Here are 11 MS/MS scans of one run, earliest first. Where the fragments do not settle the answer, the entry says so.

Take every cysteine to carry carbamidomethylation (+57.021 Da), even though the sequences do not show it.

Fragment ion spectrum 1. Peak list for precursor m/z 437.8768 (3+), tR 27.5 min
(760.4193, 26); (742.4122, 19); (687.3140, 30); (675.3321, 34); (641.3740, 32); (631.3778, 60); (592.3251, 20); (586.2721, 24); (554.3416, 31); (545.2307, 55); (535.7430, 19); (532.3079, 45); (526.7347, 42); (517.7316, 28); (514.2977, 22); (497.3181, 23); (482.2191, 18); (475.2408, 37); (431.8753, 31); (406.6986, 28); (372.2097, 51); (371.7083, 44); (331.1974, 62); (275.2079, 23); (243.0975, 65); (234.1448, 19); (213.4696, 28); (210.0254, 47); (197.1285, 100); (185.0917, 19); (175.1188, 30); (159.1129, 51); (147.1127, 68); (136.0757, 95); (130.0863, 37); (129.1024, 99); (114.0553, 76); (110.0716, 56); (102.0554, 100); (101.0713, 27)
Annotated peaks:
* 101.0713 = a1
* 102.0554 = imm. E
* 110.0716 = imm. H
* 129.1024 = y1-H2O
* 130.0863 = y1-NH3
* 147.1127 = y1
* 234.1448 = y2
* 331.1974 = y3
* 406.6986 = y8^2+
* 431.8753 = p-H2O^3+
* 526.7347 = y10-H2O^2+
* 535.7430 = y10^2+
* 675.3321 = y7
Peptide: QLEEHGEGTPSK, 99%
Theoretical neutral mass: 1310.6103 Da
Share of listed intensity explained: 36%
Source protein: 28S rRNA (cytosine-C(5))-methyltransferase (Nsun5, Q8K4F6)
Neutral mass: 1310.609 Da

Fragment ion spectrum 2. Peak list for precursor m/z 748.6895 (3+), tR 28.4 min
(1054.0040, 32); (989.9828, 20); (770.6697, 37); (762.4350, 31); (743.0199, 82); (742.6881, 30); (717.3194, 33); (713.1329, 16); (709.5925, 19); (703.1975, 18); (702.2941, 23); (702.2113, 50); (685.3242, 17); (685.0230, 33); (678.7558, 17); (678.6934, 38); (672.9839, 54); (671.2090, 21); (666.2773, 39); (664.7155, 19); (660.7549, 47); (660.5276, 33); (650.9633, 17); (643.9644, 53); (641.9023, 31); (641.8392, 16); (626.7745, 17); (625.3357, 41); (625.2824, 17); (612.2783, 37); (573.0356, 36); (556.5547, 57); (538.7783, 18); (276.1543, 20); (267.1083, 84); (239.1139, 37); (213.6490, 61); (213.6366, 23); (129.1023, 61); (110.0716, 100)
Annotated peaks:
* 110.0716 = imm. H
* 129.1023 = y1-H2O
* 239.1139 = a2
* 267.1083 = b2
* 276.1543 = y2
* 626.7745 = b11^2+
* 742.6881 = p-H2O^3+
* 743.0199 = p-NH3^3+
* 762.4350 = y7
* 1054.0040 = y19^2+
Peptide: HEAEKPETSENTETSGKIEK, 90%
Theoretical neutral mass: 2243.0553 Da
Share of listed intensity explained: 34%
Source protein: LIM domain and actin-binding protein 1 (Lima1, Q9ERG0)
Neutral mass: 2243.047 Da

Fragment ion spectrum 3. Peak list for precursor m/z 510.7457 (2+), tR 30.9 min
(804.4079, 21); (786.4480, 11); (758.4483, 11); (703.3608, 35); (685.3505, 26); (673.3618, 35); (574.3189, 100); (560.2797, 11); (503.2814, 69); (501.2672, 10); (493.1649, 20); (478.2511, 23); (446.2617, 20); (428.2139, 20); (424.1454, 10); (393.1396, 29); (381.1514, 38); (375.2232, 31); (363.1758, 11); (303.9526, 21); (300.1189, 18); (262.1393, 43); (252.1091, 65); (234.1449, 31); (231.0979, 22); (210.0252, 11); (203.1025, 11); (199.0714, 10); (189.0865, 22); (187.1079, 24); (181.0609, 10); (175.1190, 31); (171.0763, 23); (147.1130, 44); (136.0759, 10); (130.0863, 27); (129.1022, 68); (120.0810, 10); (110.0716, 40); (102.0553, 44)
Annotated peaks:
* 102.0553 = a1
* 129.1022 = y1-H2O
* 130.0863 = y1-NH3
* 147.1130 = y1
* 189.0865 = a2
* 199.0714 = b2-H2O
* 203.1025 = int(TE-CO)
* 231.0979 = int(TE)
* 262.1393 = y2
* 300.1189 = b3-H2O
* 375.2232 = y3
* 446.2617 = y4
* 503.2814 = y5
* 574.3189 = y6
* 685.3505 = y7-H2O
* 703.3608 = y7
* 804.4079 = y8
Peptide: ESTEAGALDK, 99%
Theoretical neutral mass: 1019.4771 Da
Share of listed intensity explained: 55%
Source protein: Cullin-7 (Cul7, Q8VE73)
Neutral mass: 1019.477 Da

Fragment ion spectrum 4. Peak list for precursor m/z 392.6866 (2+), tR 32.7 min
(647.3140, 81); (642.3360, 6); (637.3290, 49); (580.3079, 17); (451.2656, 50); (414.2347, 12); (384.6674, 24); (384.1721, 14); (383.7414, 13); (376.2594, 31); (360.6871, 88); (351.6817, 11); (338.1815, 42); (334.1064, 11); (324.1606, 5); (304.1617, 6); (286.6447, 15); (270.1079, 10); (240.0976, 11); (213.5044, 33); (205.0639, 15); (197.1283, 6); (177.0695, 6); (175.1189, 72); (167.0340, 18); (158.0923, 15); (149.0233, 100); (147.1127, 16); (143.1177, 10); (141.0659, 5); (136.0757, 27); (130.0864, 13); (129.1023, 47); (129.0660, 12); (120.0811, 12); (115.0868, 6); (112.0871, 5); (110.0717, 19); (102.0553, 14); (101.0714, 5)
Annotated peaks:
* 101.0714 = imm. Q
* 120.0811 = imm. F
* 129.1023 = y1-H2O
* 130.0864 = y1-NH3
* 141.0659 = b2-CH4SO
* 147.1127 = y1
* 177.0695 = a2
* 205.0639 = b2
* 360.6871 = p-CH4SO^2+
* 384.1721 = p-NH3^2+
* 580.3079 = y5
* 637.3290 = y6
Peptide: M[+15.9949]GAQFSK, 90%
Theoretical neutral mass: 783.3585 Da
Share of listed intensity explained: 30%
Source protein: Myristoylated alanine-rich C-kinase substrate (Marcks, P26645)
Neutral mass: 783.359 Da

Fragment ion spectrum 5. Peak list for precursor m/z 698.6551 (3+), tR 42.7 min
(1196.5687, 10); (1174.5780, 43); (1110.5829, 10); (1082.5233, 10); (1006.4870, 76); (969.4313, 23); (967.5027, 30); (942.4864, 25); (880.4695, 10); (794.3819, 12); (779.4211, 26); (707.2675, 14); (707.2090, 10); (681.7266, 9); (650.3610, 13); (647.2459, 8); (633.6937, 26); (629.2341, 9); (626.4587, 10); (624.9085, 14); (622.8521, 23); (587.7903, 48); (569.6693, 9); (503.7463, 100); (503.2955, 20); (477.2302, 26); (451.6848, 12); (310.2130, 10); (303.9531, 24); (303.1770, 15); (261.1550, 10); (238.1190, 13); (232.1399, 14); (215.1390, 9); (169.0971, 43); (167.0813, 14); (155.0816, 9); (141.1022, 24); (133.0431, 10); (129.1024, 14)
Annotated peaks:
* 129.1024 = y1-H2O
* 133.0431 = imm. C(cam)
* 261.1550 = y2
* 477.2302 = y4
* 503.7463 = y9^2+
* 587.7903 = y11^2+
* 647.2459 = b7-H2O
* 942.4864 = y9-CH4SO
* 1006.4870 = y9
* 1110.5829 = y11-CH4SO
* 1174.5780 = y11
Peptide: STCSSAAPSAPAPAM[+15.9949]TISENK, 60%
Neutral mass: 2092.943 Da

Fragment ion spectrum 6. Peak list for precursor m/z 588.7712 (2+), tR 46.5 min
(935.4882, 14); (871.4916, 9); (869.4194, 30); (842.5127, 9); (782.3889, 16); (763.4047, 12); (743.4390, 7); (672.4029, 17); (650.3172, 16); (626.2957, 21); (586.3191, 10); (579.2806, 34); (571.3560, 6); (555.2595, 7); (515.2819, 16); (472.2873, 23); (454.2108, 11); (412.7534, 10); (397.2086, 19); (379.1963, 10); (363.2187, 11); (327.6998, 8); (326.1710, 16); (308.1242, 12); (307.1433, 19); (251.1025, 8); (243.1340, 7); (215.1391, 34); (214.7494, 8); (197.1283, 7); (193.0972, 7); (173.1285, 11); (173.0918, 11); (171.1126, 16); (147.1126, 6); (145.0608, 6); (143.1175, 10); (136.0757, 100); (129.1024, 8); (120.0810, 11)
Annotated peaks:
* 120.0810 = imm. F
* 129.1024 = y1-H2O
* 136.0757 = imm. Y
* 145.0608 = b2
* 147.1126 = y1
* 307.1433 = y2
* 308.1242 = b3
* 454.2108 = y3
* 555.2595 = y4
* 626.2957 = y5
* 782.3889 = y7
* 869.4194 = y8
Peptide: SGYSGVATFCK, 99%
Theoretical neutral mass: 1175.5281 Da
Share of listed intensity explained: 40%
Source protein: DNA-(apurinic or apyrimidinic site) endonuclease 2 (Apex2, Q68G58)
Neutral mass: 1175.528 Da
Looks chimeric with: EITALAPSTM[+15.9949]K [z=2] - b2 243.1340, y5 579.2806, y6 650.3172, y7 763.4047, y9 935.4882

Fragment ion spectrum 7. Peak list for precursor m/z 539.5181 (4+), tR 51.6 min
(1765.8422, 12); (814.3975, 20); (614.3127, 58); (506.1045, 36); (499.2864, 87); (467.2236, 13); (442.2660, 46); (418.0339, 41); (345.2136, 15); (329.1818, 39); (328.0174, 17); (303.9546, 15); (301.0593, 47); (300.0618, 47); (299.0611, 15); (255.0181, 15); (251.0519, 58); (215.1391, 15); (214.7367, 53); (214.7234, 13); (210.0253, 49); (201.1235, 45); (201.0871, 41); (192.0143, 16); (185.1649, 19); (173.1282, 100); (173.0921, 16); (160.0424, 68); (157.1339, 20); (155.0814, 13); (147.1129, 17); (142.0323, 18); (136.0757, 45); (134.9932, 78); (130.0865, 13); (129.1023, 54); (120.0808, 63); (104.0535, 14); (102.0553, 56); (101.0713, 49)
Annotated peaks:
* 101.0713 = imm. Q
* 102.0553 = imm. E
* 129.1023 = y1-H2O
* 130.0865 = y1-NH3
* 147.1129 = y1
* 173.1282 = a2
* 201.1235 = b2
* 329.1818 = b3
* 345.2136 = y3
* 442.2660 = y4
* 499.2864 = y5
* 614.3127 = y6
* 814.3975 = y8
Peptide: SLQSQPGTQTLAEAEDGPPTK, 90%
Theoretical neutral mass: 2154.0441 Da
Share of listed intensity explained: 41%
Source protein: Target of EGR1 protein 1 (Toe1, Q9D2E2)
Neutral mass: 2154.043 Da

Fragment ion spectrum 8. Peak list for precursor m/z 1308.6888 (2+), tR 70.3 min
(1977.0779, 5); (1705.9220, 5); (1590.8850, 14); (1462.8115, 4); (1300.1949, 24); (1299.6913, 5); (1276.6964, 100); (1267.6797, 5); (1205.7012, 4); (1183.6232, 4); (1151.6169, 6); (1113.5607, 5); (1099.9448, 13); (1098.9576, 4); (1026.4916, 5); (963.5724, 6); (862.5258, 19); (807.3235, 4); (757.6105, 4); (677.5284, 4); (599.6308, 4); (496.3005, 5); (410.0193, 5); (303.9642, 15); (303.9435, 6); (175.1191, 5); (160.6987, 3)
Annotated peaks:
* 175.1191 = y1
* 496.3005 = y4
* 862.5258 = y8
* 963.5724 = y9
* 1026.4916 = b9
* 1151.6169 = y21-CH4SO^2+
* 1183.6232 = y21^2+
* 1205.7012 = y11
* 1276.6964 = p-CH4SO^2+
* 1299.6913 = p-H2O^2+
* 1462.8115 = y13
* 1590.8850 = y14
* 1705.9220 = y15
* 1977.0779 = y18
Peptide: HLM[+15.9949]ELSALDKQEELTPLGVHLAR, 90%
Theoretical neutral mass: 2615.3741 Da
Share of listed intensity explained: 66%
Source protein: ATP-dependent DNA/RNA helicase DHX36 (Dhx36, Q8VHK9)
Neutral mass: 2615.363 Da

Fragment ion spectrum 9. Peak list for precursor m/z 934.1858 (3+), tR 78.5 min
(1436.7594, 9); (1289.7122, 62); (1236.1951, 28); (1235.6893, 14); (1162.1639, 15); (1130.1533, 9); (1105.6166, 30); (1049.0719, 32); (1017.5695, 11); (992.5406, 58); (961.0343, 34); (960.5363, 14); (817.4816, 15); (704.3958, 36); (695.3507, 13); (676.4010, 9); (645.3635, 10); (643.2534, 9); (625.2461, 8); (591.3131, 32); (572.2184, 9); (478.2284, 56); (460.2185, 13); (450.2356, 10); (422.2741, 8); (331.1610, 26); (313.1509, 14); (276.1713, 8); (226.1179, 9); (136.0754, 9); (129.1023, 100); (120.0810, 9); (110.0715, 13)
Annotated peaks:
* 110.0715 = imm. H
* 120.0810 = imm. F
* 129.1023 = y1-H2O
* 276.1713 = int(KF)
* 313.1509 = b3-H2O
* 331.1610 = b3
* 422.2741 = y3
* 450.2356 = a4
* 460.2185 = b4-H2O
* 478.2284 = b4
* 591.3131 = b5
* 645.3635 = y11^2+
* 676.4010 = a6
* 695.3507 = int(PLHSLM[+15.9949])
* 704.3958 = b6
* 817.4816 = b7
* 992.5406 = y8
* 1049.0719 = y18^2+
* 1105.6166 = y19^2+
* 1162.1639 = y20^2+
* 1235.6893 = y21^2+
* 1236.1951 = y21^2+ isotope
* 1289.7122 = y11
* 1436.7594 = y12
Peptide: SDKFLIIPLHSLM[+15.9949]PTVNQTQVFKK, 90%
Theoretical neutral mass: 2799.5357 Da
Share of listed intensity explained: 85%
Source protein: ATP-dependent DNA/RNA helicase DHX36 (Dhx36, Q8VHK9)
Neutral mass: 2799.536 Da

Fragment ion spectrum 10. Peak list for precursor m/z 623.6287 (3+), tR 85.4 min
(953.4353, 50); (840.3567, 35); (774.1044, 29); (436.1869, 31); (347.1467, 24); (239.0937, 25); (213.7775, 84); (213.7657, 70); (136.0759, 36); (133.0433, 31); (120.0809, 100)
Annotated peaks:
* 120.0809 = imm. F
* 133.0433 = imm. C(cam)
* 436.1869 = y3
* 840.3567 = y6
* 953.4353 = y7
Peptide: VCNVCLGILQEFCEK, 60%
Neutral mass: 1867.864 Da

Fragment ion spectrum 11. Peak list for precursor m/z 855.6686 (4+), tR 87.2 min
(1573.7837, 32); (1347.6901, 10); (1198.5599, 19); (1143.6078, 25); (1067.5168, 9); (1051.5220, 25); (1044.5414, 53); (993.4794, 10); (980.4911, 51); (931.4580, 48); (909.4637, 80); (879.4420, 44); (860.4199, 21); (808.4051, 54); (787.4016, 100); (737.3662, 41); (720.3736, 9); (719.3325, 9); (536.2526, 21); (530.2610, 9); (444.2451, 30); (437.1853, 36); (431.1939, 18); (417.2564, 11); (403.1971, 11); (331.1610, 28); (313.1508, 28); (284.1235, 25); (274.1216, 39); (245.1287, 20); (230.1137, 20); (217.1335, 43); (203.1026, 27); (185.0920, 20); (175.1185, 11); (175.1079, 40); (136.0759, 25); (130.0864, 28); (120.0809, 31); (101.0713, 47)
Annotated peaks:
* 101.0713 = imm. Q
* 120.0809 = imm. F
* 175.1079 = a2
* 175.1185 = y1
* 185.0920 = b2-H2O
* 203.1026 = b2
* 217.1335 = int(PF-CO)
* 230.1137 = int(TQ)
* 245.1287 = int(PF)
* 284.1235 = int(PEG)
* 313.1508 = b3-H2O
* 331.1610 = b3
* 417.2564 = y3
* 431.1939 = int(M[+15.9949]SVP)
* 444.2451 = b4
* 530.2610 = int(PEGFV)
* 787.4016 = y14^2+
* 860.4199 = y7
* 909.4637 = y16^2+
* 931.4580 = y8
* 1044.5414 = y9
* 1067.5168 = y19-NH3^2+
* 1143.6078 = y10
* 1347.6901 = y12
* 1573.7837 = y14
Peptide: TTQLIEM[+15.9949]LHADM[+15.9949]SVPFPEGFVIANDVDNKR, 90%
Theoretical neutral mass: 3418.6537 Da
Share of listed intensity explained: 65%
Source protein: RNA cytosine C(5)-methyltransferase NSUN2 (Nsun2, Q1HFZ0)
Neutral mass: 3418.645 Da
Looks chimeric with: LCYVALDFEQEM[+15.9949]ATAASSSSLEK [z=3] - b2 274.1216, b3 437.1853, b4 536.2526, b6 720.3736, y7 737.3662, y8 808.4051, y9 879.4420, y10 980.4911, y11 1051.5220, y12 1198.5599

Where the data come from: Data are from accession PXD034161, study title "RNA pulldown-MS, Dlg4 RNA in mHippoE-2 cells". Species: Mus musculus. The study seeks RNA-binding proteins that prefer m6A-modified RNA, using a biotinylated RNA bait from a known m6A site in the Dlg4 (PSD-95) mRNA 3'-UTR. Lysates of a mouse hippocampal cell line were pulled down with m6A-RNA, unmodified A-RNA or no RNA, and the eluates were compared by proteomics. The peptides come from proteins digested with trypsin. Instrument used: Q Exactive HF.